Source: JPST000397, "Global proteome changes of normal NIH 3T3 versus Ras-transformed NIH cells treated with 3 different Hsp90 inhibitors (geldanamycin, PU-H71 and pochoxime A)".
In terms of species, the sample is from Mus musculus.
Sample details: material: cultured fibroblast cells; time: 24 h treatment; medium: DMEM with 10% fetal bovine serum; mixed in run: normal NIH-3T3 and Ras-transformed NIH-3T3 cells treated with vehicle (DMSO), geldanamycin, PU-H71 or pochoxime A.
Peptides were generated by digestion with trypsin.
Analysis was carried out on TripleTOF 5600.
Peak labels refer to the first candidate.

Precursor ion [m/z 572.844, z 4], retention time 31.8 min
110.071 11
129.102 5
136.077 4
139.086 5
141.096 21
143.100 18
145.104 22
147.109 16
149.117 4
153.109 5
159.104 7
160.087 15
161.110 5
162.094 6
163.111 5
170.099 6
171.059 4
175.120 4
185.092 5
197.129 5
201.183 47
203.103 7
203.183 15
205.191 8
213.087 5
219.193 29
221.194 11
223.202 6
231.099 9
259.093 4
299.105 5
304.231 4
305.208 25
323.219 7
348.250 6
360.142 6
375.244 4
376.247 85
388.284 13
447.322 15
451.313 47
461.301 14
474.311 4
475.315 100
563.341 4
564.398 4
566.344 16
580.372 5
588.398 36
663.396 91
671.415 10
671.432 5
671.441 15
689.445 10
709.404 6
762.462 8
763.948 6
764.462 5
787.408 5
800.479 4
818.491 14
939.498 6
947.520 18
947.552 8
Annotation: {"internal-PD-CO": 185.092, "internal-VP": 197.129, "internal-PD": 213.087, "internal-EE": 259.093, "whole tag": 305.208, "a1": 348.250, "b1": 376.247, "a2": 447.322, "y1": 451.313, "b2": 475.315, "y2": 566.344, "internal-FK(itraq8)": 580.372, "b3": 588.398, "y3": 663.396, "y6^2": 671.415, "b4-H2O": 671.441, "b4": 689.445, "y4": 762.462, "b8^2": 763.948, "b5-H2O": 800.479, "b5": 818.491, "b6": 947.520}
Likeliest peptide: (itraq8)-AVITEEFK(itraq8)VPDK(itraq8)
ID confidence: 0.99
Formula: C84[13C]21H174N23[15N]3O29
Share of listed intensity explained: 58%
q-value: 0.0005
Measured neutral mass: 2287.347 Da
Order taken from the database: F7-K8